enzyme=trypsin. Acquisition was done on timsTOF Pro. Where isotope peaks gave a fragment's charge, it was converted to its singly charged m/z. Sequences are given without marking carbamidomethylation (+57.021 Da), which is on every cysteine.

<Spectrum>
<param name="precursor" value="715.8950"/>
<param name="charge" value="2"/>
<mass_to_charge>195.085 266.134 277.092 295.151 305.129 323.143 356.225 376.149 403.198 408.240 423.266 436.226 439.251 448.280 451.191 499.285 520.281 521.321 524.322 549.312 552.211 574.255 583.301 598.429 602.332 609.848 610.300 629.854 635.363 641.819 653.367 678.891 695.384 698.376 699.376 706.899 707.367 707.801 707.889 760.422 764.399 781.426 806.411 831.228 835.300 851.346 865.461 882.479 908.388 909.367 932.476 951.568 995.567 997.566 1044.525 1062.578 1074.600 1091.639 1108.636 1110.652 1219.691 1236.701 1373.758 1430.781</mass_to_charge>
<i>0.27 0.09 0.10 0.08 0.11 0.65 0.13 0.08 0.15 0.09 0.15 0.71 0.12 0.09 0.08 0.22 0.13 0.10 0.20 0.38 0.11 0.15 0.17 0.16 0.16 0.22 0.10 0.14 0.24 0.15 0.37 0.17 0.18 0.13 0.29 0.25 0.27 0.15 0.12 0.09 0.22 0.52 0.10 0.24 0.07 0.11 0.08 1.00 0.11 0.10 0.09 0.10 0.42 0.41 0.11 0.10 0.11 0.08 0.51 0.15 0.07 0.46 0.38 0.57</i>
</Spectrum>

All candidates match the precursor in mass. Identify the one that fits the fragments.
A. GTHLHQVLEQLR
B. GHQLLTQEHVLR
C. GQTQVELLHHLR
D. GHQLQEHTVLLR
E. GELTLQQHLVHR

(B)
Per candidate, the matched b and y ions number 1 for A, 13 for B, 1 for C, 7 for D and 2 for E.

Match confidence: 99%
Fragment matches:
882.479,y7
436.226,b4
323.143,b3
1430.781,prec
781.426,y6
1108.636,y9
1236.701,y10
995.567,y8
1373.758,y11
549.312,b5
653.367,y5
707.367,prec-NH3 2+
195.085,b2
706.899,prec-H2O 2+
635.363,y5-H2O
609.848,y10-H2O 2+
764.399,y6-NH3
524.322,y4
305.129,b3-H2O
1044.525,b9
865.461,y7-NH3
295.151,a3
1219.691,y10-NH3